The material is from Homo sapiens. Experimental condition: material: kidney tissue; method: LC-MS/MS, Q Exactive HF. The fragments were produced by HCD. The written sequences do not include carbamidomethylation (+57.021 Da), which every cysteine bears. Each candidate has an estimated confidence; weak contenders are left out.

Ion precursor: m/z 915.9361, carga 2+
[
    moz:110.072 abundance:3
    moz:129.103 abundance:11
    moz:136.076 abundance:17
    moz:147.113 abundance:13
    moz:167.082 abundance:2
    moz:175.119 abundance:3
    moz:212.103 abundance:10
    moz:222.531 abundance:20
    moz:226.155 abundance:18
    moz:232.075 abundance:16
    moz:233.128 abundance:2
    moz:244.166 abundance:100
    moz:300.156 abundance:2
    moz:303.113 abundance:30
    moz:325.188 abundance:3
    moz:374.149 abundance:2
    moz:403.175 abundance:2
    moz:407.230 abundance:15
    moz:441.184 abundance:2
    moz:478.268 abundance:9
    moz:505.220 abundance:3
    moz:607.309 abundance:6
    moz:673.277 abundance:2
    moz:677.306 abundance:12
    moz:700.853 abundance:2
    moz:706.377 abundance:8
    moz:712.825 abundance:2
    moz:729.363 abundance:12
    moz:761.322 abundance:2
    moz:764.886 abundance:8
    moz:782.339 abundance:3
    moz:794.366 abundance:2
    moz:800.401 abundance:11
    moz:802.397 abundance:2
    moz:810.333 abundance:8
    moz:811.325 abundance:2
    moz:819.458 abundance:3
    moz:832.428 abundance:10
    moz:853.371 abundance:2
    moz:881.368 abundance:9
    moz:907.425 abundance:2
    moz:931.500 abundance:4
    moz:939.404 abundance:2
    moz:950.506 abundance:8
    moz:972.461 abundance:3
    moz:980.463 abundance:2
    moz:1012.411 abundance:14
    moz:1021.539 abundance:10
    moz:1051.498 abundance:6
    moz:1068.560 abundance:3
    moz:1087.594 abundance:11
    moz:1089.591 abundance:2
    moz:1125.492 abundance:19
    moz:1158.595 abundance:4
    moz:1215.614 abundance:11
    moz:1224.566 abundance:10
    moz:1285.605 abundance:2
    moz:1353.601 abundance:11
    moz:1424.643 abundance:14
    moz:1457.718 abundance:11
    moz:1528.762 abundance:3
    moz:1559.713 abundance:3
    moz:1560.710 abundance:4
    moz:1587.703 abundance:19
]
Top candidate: ACAAGGQGHAMIVEAYPK
Conf.: almost certain
Other candidates: -
Chemical formula: C78H123N23O24S2
Calculated mass: 1829.8553 Da
Explained intensity: 83%
Bonds covered: 15 of 17
Taxon: Homo sapiens
Precursor neutral mass: 1829.858 Da
Labelled peaks:
  244.166 y2
  303.113 b3
  1125.492 b12
  1587.703 b16
  226.155 y2-H2O
  136.076 immonium Y
  232.075 b2
  407.230 y3
  1424.643 b15
  1012.411 b11
  147.113 y1
  677.306 b14++
  729.363 y14++
  800.401 y16++
  1353.601 b14
  129.103 y1-H2O
  1457.718 y14
  1215.614 y11
  1224.566 b13
  1021.539 y9
  881.368 b10
  478.268 y4
  810.333 b9
  950.506 y8
  764.886 y15++
  706.377 y6
  607.309 y5
  1158.595 y10
  1560.710 a16 isotope
  819.458 y7
  782.339 a9
  1559.713 a16
  110.072 immonium H
  1528.762 y15
  374.149 b4
  712.825 b15++
  300.156 int. VEA
  700.853 y13++
  673.277 b8
  794.366 b16++
  853.371 a10
  441.184 b10++
  907.425 p-NH3++